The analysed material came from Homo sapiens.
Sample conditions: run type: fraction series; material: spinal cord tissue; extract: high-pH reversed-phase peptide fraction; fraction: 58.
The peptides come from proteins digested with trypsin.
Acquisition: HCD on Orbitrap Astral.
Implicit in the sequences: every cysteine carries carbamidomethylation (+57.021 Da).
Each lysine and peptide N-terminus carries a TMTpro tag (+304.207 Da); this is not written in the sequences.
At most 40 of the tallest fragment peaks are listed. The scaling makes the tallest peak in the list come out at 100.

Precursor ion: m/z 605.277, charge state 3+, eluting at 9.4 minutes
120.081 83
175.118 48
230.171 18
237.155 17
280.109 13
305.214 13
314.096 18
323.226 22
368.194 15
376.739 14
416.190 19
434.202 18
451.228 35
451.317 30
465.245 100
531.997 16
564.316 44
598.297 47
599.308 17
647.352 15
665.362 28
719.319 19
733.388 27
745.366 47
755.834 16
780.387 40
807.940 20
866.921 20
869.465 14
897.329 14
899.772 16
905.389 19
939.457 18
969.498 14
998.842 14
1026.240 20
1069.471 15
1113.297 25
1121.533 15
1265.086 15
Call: CVTDECFFFER
Reliability: very strong, 99%
PTMs: only the fixed ones
Calculated mass: 1812.8136 Da
Bond coverage: 9 of 10
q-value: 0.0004
From protein: Fibroblast growth factor 2 (FGF2, P09038)
Position in protein: 229-239
Protein's organism: Homo sapiens
Neutral mass: 1812.809 Da
Order not fixed by the main ion series: F9-E10
Assignments: 465.245 -> b1; 120.081 -> imm(F); 175.118 -> y1; 598.297 -> y4; 745.366 -> y5; 564.316 -> b2; 780.387 -> b4; 451.228 -> y3; 665.362 -> b3; 905.389 -> y6; 434.202 -> y3-17; 1069.471 -> b6; 647.352 -> b3-18; 305.214 -> tag ion